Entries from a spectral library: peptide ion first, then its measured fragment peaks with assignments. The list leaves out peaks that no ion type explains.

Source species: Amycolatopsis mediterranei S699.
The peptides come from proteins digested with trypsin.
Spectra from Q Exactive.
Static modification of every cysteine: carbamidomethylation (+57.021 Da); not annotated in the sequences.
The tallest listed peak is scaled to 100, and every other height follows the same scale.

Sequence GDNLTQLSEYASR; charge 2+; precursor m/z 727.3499
175.118: 43.9 y1+
287.098: 100.0 b3+
625.291: 32.6 y5+
712.321: 60.3 y6+
825.416: 43.3 y7+
1054.511: 43.7 y9+
Confidence in the match: 99%

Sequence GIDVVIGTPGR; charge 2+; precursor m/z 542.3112
86.097: 69.6 Imm-L/I
143.117: 57.1 a2+
171.112: 35.7 b2+
175.118: 11.5 y1+
187.107: 21.8 DV-CO internal
215.103: 10.4 DV internal
286.139: 72.7 b3+
312.167: 12.3 y3-NH3+
329.194: 20.0 y3+
357.214: 26.5 a4+
385.207: 31.8 b4+
484.274: 9.6 b5+
487.260: 84.8 y5+
600.346: 100.0 y6+
699.414: 78.8 y7+
913.504: 24.9 y9+
Confidence in the match: 99%

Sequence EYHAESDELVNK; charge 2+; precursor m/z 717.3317
110.071: 54.8 Imm-H
129.102: 58.0 y1-H2O+
130.086: 11.7 y1-NH3+
147.113: 27.8 y1+
181.109: 3.8 HA-CO internal
209.102: 12.0 HA internal
243.144: 6.9 y2-H2O+
244.129: 24.5 y2-NH3+
261.155: 91.1 y2+
265.118: 15.3 a2+
301.128: 7.5 YH internal
360.223: 24.8 y3+
412.161: 35.3 b3-H2O+
430.171: 67.3 b3+
445.189: 2.7 SDEL internal
473.306: 11.5 y4+
483.198: 12.3 b4-H2O+
501.209: 23.1 b4+
562.269: 2.5 y10-H2O++
562.764: 2.3 y10-NH3++
571.277: 100.0 y10++
602.351: 14.6 y5+
612.238: 12.3 b5-H2O+
630.251: 14.3 b5+
652.806: 9.7 y11++
708.325: 62.2 p-H2O++
804.408: 24.0 y7+
814.300: 11.7 b7-H2O+
832.309: 13.5 b7+
915.437: 2.6 y8-H2O+
933.455: 36.8 y8+
943.342: 21.6 b8-H2O+
961.353: 37.4 b8+
1004.487: 67.6 y9+
1046.435: 5.7 a9+
1056.425: 19.7 b9-H2O+
1074.436: 38.9 b9+
1141.546: 12.4 y10+
1155.496: 7.6 b10-H2O+
1173.502: 18.9 b10+
Confidence in the match: 99%

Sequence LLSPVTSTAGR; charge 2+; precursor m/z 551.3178
86.097: 89.2 Imm-L/I
157.097: 13.5 SP-CO internal
169.133: 26.8 PV-CO internal
173.129: 4.6 LS-CO internal
175.119: 15.8 y1+
185.092: 16.9 SP internal
197.128: 18.7 PV internal
199.180: 86.7 a2+
201.123: 13.6 LS internal
227.175: 62.6 b2+
266.150: 13.4 SPV-H2O internal
284.160: 11.1 SPV internal
296.196: 3.5 b3-H2O+
298.176: 5.2 LSP internal
303.177: 4.4 y3+
314.207: 16.1 b3+
385.206: 5.3 SPVT internal
385.711: 8.7 y8-H2O++
394.716: 43.2 y8++
404.225: 8.2 y4+
429.227: 12.8 y9-H2O++
438.232: 13.9 y9++
491.256: 33.3 y5+
574.296: 3.8 y6-H2O+
592.304: 100.0 y6+
691.374: 34.8 y7+
770.417: 3.4 y8-H2O+
788.425: 82.8 y8+
857.441: 3.6 y9-H2O+
858.434: 4.0 y9-NH3+
875.455: 85.6 y9+
988.540: 6.5 y10+
Confidence in the match: 99%